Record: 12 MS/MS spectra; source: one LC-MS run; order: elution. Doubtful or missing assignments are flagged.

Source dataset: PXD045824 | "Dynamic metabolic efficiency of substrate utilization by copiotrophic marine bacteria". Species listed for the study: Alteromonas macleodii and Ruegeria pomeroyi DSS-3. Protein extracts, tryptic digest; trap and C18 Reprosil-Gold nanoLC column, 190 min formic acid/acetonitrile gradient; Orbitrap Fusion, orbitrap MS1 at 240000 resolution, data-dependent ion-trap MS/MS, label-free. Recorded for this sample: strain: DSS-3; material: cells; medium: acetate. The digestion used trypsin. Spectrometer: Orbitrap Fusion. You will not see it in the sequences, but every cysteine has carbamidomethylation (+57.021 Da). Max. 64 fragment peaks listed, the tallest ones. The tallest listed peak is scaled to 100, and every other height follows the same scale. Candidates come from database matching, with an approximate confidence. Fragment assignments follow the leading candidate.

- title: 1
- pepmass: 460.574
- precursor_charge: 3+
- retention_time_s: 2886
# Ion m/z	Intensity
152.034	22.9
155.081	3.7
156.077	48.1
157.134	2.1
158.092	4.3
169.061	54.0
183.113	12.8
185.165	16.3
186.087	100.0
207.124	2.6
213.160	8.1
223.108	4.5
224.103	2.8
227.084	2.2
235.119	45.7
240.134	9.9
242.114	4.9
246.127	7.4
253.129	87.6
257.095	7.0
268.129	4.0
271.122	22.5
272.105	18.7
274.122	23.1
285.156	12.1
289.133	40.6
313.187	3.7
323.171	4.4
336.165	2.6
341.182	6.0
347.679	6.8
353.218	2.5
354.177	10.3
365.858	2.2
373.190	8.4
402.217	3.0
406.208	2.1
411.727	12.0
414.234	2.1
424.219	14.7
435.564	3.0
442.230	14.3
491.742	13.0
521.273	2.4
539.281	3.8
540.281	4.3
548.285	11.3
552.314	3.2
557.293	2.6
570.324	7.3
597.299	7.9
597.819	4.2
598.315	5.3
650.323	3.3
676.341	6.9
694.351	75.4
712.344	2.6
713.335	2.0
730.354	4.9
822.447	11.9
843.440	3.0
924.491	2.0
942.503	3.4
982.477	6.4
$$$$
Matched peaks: none made
What it could be: no confident match

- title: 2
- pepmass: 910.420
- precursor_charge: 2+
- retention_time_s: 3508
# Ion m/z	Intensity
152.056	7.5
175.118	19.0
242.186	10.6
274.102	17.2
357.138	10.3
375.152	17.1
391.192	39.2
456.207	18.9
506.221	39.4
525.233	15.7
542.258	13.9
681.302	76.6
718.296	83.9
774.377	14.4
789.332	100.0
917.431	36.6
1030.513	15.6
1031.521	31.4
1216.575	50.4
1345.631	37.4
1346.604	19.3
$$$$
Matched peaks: none made
What it could be: not identified
A peptide near this m/z would explain some peaks: TGDTVEGEIKAPDDSER, charge 2, m/z 909.92; its peaks: y1 (175.118), b3 (274.102), b4 (375.152), y3 (391.192), y4 (506.221), y6 (718.296), y7 (789.332), y8 (917.431), y9 (1030.513), y11 (1216.575), y12 (1345.631)

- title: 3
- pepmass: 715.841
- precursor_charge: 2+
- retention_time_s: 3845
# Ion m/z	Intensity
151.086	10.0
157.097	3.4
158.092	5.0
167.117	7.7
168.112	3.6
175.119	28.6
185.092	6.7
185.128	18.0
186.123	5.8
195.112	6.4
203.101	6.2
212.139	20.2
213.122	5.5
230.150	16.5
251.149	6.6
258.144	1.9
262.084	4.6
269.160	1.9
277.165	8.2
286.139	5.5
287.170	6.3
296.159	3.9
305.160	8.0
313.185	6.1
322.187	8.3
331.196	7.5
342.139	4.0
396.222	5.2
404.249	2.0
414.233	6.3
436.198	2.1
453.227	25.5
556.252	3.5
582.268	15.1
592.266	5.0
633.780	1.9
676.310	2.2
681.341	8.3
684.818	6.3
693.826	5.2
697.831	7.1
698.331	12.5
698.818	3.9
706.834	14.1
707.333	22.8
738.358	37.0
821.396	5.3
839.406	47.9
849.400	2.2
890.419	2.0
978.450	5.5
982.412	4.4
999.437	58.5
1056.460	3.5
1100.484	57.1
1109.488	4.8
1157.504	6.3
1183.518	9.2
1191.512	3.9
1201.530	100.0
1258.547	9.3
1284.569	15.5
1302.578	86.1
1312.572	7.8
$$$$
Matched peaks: none made
What it could be: unassigned

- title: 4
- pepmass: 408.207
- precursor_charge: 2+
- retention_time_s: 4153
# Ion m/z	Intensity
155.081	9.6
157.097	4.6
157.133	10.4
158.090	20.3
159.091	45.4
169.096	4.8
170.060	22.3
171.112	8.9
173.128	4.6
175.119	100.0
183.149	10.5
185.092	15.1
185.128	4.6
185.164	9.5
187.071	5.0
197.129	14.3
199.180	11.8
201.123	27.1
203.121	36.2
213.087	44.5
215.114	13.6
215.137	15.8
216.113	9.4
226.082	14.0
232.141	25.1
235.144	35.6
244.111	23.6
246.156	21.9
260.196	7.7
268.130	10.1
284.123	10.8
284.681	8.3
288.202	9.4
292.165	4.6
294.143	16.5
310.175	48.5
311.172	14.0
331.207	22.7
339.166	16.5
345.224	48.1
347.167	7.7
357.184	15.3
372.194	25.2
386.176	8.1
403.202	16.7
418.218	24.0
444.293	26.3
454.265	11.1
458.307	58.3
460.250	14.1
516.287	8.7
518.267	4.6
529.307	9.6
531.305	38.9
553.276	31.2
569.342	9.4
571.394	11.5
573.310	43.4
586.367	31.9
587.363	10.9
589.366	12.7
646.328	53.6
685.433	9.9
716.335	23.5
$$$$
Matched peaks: none made
What it could be: none found

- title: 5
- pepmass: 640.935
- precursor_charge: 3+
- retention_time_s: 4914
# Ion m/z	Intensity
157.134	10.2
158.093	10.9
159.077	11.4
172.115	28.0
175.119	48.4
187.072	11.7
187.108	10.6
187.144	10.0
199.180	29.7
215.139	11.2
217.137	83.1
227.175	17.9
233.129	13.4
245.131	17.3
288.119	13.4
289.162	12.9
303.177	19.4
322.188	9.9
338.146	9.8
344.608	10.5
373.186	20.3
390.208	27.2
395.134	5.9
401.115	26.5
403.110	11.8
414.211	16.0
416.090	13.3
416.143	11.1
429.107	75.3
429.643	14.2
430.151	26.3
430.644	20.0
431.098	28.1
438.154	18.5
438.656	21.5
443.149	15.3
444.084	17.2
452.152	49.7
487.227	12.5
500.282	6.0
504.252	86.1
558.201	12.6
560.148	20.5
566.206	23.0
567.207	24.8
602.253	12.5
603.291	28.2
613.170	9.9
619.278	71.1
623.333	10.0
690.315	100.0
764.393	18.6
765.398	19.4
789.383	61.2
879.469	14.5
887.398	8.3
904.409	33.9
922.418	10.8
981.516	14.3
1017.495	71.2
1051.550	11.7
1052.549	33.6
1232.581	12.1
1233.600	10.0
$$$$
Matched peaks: none made
What it could be: no reliable match

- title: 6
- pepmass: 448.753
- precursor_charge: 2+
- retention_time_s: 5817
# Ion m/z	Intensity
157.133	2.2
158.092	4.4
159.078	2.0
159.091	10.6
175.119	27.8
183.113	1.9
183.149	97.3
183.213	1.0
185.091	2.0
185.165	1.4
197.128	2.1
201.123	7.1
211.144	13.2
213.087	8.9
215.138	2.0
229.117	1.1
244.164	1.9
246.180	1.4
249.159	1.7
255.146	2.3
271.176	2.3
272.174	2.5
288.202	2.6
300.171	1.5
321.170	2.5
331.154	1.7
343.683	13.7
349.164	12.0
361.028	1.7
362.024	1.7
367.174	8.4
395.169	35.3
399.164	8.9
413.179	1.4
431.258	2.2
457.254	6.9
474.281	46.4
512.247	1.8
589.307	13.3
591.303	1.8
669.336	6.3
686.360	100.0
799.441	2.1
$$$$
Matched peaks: y1 +R (175.119), y2 +L (288.202), y3 +W (474.281), y4 +D (589.307), y5 +P (686.360), y5²⁺ (343.683), y6 +I (799.441), b2 +PI (211.144), y1-NH3 (158.092), y2-NH3 (271.176), y3-NH3 (457.254), y5-NH3 (669.336), a2 (183.149), int(PD-CO) (185.091), int(PD) (213.087), int(WL-CO) (272.174), int(WL) (300.171), int(PDW) (399.164), int(IPDW) (512.247), imm. W (159.091)
What it could be:
1. PIPDWLR	highly likely
Bonds covered: 6 of 6

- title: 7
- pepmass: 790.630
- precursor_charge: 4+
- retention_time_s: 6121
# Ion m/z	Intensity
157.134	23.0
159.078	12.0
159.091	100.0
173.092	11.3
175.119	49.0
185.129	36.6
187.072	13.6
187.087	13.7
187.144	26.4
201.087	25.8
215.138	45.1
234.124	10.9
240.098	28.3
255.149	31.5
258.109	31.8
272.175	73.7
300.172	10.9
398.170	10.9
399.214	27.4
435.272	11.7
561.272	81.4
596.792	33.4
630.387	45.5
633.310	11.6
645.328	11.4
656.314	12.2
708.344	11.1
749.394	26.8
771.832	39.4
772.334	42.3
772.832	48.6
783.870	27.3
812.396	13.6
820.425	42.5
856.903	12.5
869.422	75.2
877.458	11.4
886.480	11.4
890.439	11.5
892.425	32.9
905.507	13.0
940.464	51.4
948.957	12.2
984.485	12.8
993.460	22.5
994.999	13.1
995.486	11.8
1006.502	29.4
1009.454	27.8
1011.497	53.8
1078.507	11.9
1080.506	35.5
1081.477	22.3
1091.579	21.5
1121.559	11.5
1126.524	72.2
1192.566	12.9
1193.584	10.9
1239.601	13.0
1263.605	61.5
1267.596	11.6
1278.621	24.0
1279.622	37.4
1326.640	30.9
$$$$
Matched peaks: none made
What it could be: unassigned

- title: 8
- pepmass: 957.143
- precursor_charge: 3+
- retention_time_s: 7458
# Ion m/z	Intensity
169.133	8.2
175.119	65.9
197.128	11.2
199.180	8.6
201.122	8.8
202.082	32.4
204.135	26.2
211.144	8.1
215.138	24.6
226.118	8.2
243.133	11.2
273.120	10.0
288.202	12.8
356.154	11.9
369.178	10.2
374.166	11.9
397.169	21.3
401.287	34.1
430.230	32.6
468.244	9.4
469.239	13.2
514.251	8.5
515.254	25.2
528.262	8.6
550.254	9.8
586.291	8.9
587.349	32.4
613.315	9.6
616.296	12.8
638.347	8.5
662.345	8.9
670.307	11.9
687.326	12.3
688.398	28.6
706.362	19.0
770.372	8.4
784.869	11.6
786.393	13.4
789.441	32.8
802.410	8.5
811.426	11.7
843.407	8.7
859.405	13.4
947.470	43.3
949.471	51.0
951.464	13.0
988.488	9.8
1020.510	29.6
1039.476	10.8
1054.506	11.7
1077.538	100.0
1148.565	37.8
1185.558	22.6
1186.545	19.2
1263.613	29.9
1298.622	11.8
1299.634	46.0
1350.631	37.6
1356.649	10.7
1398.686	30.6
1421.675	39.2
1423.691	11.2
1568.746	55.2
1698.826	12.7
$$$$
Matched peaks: none made
What it could be: unassigned
A peptide near this m/z would explain some peaks: SNATLEAVGGTAVYLASDAGACTTGEIIR, charge 3, m/z 956.81; its peaks: y1 (175.119), b2 (202.082), b3 (273.120), y2 (288.202), b4 (374.166), y3 (401.287), y5 (587.349), b6 (616.296), y6 (688.398), y7 (789.441), y8 (949.471), y9 (1020.510), y10 (1077.538), y13 (1350.631), y14 (1421.675)

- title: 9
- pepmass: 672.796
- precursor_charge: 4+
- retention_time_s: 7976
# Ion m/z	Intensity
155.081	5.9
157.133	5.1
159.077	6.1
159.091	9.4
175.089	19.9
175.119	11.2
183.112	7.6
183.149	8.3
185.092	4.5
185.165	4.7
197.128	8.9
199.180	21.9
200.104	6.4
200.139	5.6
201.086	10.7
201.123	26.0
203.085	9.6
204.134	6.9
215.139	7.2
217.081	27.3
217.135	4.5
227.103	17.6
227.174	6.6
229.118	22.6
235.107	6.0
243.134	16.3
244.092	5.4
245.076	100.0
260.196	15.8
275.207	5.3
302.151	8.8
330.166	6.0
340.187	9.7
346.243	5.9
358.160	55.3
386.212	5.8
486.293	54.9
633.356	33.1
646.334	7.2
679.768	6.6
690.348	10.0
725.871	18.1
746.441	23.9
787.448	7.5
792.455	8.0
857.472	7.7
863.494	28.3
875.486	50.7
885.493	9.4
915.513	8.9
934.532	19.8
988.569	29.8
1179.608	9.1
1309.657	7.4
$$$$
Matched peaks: none made
What it could be: not identified

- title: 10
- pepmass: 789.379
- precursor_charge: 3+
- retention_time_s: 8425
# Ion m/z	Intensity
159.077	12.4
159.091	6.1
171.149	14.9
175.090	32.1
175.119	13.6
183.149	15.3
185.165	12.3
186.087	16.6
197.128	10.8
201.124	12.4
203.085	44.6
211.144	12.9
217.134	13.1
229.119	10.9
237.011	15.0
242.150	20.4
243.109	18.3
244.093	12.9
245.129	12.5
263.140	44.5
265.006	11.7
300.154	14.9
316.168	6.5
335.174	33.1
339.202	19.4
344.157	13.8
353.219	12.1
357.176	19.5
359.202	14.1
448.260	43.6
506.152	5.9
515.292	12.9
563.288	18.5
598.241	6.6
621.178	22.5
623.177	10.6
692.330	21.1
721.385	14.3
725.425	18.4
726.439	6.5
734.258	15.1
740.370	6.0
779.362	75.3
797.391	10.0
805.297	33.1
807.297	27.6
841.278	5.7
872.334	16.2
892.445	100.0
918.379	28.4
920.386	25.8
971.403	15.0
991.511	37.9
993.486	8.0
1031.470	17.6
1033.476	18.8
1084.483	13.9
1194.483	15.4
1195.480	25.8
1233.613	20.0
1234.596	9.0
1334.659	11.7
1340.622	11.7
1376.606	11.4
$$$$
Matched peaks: none made
What it could be: unidentified

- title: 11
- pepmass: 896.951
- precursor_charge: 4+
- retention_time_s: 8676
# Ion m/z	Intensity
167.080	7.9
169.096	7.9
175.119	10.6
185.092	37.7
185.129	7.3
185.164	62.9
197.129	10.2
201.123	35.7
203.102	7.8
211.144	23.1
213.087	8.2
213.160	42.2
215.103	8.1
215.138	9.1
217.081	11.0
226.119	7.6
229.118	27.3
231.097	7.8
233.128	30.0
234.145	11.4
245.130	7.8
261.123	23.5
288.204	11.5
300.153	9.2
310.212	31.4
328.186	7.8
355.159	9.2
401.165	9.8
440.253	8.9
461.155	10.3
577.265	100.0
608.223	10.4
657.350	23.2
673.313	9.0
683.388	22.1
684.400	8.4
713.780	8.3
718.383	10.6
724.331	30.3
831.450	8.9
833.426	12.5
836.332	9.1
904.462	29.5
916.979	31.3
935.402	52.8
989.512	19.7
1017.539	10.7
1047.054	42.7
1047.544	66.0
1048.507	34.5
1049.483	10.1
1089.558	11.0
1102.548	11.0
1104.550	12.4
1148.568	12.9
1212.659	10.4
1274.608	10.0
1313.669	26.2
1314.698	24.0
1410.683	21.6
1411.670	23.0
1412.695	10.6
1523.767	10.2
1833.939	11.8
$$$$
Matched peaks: y2 +SK (234.145), y5 +PMD (577.265), y6 +F (724.331), y12 (1410.683), y13 +L (1523.767), y16²⁺ +PLV (916.979), y18²⁺ +PY (1047.054), b2 +VI (213.160), b3 +D (328.186), b6 +EDT (673.313), b8 +FD (935.402), y17-H2O²⁺ (989.512), y19-H2O²⁺ (1102.548), a2 (185.164), int(PLV) (310.212), int(DEDT) (461.155)
What it could be:
1. VIDEDTFDLITTEPYPLVLHTATYIFPMDSK	highly likely
Bonds covered: 11 of 30
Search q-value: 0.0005

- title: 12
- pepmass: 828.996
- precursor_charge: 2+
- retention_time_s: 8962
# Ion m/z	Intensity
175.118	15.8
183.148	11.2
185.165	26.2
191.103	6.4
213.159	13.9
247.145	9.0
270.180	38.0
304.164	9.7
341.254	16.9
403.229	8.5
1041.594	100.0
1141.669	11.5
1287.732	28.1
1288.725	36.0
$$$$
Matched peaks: y1 +R (175.118), y2 +E (304.164), y3 +V (403.229), b10 (1141.669)
What it could be:
1. LNRASKPFVKLVER	highly likely
2. VLGVFVPLIEALTER isolated at M+1	less likely
Bonds covered: 4 of 13
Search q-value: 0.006